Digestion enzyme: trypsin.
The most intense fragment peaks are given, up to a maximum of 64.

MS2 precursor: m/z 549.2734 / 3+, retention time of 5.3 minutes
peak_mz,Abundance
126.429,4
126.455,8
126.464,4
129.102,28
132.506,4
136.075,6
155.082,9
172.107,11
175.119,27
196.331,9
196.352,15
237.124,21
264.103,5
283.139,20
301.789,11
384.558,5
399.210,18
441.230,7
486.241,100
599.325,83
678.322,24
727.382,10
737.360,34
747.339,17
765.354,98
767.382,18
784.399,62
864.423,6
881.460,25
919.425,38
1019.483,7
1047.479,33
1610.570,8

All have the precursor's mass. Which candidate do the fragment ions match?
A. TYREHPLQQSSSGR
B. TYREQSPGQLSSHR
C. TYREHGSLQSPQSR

Option B: TYREQSPGQLSSHR. How many b and y ions does each candidate match? 1 for A, 12 for B and 1 for C.

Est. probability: 0.99
Annotated peaks:
ion	m/z
immonium Y	136.08
internal-PG	155.08
y1	175.12
a2	237.12
internal-PGQ	283.14
y3	399.21
y8^2	441.23
y4	486.24
y5	599.33
b5	678.32
y6	727.38
a6	737.36
b6-18	747.34
b6	765.35
y7-17	767.38
y7	784.40
y8-17	864.42
y8	881.46
b8	919.43
a9	1019.48
b9	1047.48